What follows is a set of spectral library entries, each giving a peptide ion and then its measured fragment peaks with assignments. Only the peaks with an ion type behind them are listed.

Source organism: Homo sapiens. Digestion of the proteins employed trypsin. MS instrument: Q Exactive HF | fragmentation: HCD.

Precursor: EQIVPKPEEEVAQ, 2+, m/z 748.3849
101.0711  6 <imm(Q)> | 102.0553  8 <a1> |
129.0656  10 <y1-H2O> | 130.0496  41 <y1-NH3> |
147.0762  100 <y1> | 197.1290  4 <int(VP)> |
200.1022  5 <y2-H2O> | 201.0865  21 <y2-NH3> |
218.1132  76 <y2> | 226.1547  21 <int(PK)> |
227.1015  3 <int(PE)> | 240.0972  27 <b2-H2O> |
241.0787  6 <b2-NH3> | 258.1079  53 <b2> |
353.1813  48 <b3-H2O> | 356.1443  5 <int(PEE)> |
371.1918  40 <b3> | 452.2492  14 <b4-H2O> |
470.2597  8 <b4> | 485.1878  6 <int(PEEE)> |
581.2947  7 <b10-H2O^2> | 584.2555  9 <int(PEEEV)> |
655.2918  6 <int(PEEEVA)> | 710.3341  29 <int(PKPEEE)> |
801.3600  10 <y7> | 1026.5079  31 <y9> |
1125.5774  9 <y10> | 1161.5857  5 <b10-H2O> |
1162.5640  3 <b10-NH3> | 1179.5824  10 <b10> |
1278.6592  6 <b11>
Match probability: 99%